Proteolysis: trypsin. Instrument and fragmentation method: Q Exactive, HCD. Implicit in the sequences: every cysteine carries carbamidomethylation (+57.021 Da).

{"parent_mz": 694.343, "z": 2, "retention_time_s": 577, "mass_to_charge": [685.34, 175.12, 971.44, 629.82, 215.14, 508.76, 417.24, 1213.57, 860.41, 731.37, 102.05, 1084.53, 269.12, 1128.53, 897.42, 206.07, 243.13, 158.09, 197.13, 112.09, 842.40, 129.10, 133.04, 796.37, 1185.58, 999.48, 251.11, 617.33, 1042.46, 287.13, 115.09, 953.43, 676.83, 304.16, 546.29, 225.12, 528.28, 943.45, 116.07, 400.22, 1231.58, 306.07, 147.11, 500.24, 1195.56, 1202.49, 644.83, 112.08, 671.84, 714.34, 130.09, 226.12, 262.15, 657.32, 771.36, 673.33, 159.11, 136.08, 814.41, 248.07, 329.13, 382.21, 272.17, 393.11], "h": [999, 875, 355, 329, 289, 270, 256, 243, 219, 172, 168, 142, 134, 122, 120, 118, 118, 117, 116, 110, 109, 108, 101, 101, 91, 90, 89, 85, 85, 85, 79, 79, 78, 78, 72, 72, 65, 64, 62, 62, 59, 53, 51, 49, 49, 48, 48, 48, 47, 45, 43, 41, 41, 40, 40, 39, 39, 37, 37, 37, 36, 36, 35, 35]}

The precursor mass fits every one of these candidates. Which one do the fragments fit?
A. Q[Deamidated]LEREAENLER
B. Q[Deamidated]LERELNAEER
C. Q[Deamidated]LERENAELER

Select C (Q[Deamidated]LERENAELER). Matched b and y ions: 13 for A, 11 for B and 17 for C.

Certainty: confident, 99%
Peak annotations: 102.05 -> a1 | 112.09 -> imm. R-NH3 | 158.09 -> y1-NH3 | 175.12 -> y1 | 215.14 -> a2 | 225.12 -> b2-H2O | 243.13 -> b2 | 287.13 -> y2-NH3 | 304.16 -> y2 | 400.22 -> y3-NH3 | 417.24 -> y3 | 500.24 -> y8-NH3++ | 508.76 -> y8++ | 528.28 -> b4 | 546.29 -> y4 | 617.33 -> y5 | 629.82 -> y10++ | 657.32 -> b5 | 685.34 -> p-H2O++ | 714.34 -> y6-NH3 | 731.37 -> y6 | 771.36 -> b6 | 814.41 -> a7 | 842.40 -> b7 | 860.41 -> y7 | 943.45 -> a8 | 953.43 -> b8-H2O | 971.44 -> b8 | 999.48 -> y8-NH3 | 1084.53 -> b9 | 1128.53 -> y9-NH3 | 1185.58 -> a10 | 1195.56 -> b10-H2O | 1213.57 -> b10